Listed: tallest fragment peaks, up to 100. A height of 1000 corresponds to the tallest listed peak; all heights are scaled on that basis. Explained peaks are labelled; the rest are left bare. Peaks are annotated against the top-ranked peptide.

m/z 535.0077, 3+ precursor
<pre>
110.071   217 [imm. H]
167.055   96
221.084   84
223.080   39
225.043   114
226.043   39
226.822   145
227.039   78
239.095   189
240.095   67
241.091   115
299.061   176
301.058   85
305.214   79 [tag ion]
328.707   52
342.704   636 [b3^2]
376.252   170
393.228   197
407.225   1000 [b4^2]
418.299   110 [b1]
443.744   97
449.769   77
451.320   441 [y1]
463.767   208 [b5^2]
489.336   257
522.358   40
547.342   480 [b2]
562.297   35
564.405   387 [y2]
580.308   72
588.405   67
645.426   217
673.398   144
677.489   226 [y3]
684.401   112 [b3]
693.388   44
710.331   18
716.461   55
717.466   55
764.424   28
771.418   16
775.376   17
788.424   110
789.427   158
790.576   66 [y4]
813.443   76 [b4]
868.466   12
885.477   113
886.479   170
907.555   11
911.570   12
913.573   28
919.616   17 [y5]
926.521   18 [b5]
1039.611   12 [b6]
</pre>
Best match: (+304.21)-IEHEIIIK(+304.21)
Assignment confidence: 0.99
Mods: a TMTpro tag on the N-terminus and a TMTpro tag on K8 | Formula: C62[13C]14H129N13[15N]4O19 | Theoretical neutral mass: 1602.0002 Da | Precursor error: +0.7 ppm | Share of listed intensity explained: 54% | Bond coverage: 7 of 7 | Neutral mass: 1602.001 Da
Looks chimeric with: (+304.21)-ALVGAPDGSQIIR [z=3] - b2 489.336, b3 588.405, b4 645.426, y6 673.398, b5 716.461, y7 788.424, y8 885.477

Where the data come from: The protease used was trypsin. The instrument was Orbitrap Fusion Lumos.